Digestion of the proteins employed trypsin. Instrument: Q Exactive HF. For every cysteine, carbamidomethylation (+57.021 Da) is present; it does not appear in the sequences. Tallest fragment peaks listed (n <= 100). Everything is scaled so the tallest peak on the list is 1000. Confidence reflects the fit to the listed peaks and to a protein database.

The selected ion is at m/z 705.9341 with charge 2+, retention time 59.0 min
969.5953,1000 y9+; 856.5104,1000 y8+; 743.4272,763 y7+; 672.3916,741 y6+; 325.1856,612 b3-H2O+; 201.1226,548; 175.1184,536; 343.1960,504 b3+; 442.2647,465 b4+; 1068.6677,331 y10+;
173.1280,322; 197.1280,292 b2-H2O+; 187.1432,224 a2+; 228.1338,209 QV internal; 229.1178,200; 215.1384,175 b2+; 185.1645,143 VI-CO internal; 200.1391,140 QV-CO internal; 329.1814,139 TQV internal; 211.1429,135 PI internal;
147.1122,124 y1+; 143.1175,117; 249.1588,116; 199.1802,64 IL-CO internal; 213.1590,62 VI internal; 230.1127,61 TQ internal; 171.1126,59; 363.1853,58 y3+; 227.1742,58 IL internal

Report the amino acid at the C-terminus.
Lysine, symbol K.

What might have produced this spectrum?
1. LTQVILAPIVSEK: 99%

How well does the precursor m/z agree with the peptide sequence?
The calculated m/z equals 705.9320; accordingly, the error equals +3.0 ppm.

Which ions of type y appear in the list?
y1, y3, y6, y7, y8, y9 and y10.

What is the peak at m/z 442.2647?
The ion b4+ gives the peak at m/z 442.2647; it corresponds to the first 4 residues (LTQV), charge 1+.

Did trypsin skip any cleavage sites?
None.